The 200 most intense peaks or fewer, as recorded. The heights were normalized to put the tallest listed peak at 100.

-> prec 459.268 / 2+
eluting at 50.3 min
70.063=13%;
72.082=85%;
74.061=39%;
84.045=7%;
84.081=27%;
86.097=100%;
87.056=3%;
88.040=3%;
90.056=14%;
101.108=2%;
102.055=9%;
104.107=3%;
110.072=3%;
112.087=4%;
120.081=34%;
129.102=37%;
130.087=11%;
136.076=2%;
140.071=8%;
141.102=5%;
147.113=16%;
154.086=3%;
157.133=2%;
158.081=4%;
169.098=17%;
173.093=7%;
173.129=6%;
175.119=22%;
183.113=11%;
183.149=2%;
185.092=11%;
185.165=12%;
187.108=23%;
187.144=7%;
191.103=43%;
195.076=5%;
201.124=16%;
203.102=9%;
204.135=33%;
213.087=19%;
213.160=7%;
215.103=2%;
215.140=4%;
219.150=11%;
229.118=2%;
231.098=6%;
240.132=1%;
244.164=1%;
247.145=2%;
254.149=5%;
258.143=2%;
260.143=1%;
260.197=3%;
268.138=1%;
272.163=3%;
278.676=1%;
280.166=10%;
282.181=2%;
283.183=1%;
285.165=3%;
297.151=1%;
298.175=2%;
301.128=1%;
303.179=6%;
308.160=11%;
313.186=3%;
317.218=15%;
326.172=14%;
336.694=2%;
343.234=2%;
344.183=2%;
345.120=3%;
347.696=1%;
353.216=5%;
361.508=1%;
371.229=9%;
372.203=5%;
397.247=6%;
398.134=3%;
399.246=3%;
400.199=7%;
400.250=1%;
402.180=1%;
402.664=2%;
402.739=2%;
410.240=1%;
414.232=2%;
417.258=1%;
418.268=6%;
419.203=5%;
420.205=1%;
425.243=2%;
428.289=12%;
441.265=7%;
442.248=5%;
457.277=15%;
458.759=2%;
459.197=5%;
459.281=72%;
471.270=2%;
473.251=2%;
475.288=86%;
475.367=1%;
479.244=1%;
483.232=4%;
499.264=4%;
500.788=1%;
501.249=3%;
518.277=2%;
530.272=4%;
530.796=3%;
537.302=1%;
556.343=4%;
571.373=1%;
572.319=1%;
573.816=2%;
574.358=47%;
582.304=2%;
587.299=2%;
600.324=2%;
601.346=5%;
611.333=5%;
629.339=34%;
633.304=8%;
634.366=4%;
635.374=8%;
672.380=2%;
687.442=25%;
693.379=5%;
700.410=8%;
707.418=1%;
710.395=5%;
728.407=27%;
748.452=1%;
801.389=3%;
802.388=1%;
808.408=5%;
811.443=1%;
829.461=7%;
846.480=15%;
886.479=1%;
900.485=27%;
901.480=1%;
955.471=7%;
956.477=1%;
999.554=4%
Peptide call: ETLVGTIGK
ID confidence: secure, 99%
Chemical formula: C40H72N10O14
Explained intensity: 51%
Bond coverage: 7 of 8
Organism: Homo sapiens
Residues the ladder does not order: E1-T2
Fragment ions: imm(L/I) at 86.10 | y5+ at 475.29 | imm(V) at 72.08 | y6+ at 574.36 | imm(T) at 74.06 | y1-H2O+ at 129.10 | y2+ at 204.14 | imm(K-NH3) at 84.08 | y7+ at 687.44 | y2-NH3+ at 187.11 | b2-H2O+ at 213.09 | y1+ at 147.11 | y4-NH3++ at 201.12 | y3+ at 317.22 | y5-H2O+ at 457.28 | b3-H2O+ at 326.17 | internal-LV-CO at 185.17 | y1-NH3+ at 130.09 | a2+ at 203.10 | internal-TLVG at 371.23 | a1+ at 102.06 | imm(E-H2O) at 84.05 | internal-LV at 213.16 | internal-TL-CO at 187.14 | y4+ at 418.27 | b2+ at 231.10 | internal-GTI-H2O at 254.15 | y6-H2O+ at 556.34 | internal-TL at 215.14 | internal-GTI at 272.16 | b4-H2O+ at 425.24 | b3+ at 344.18 | imm(K) at 101.11 | y6-H2O++ at 278.68

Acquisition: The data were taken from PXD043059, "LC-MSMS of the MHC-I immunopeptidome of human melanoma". Biological source: Homo sapiens. These are peptides measured without any protease digest. Source instrument: orbitrap.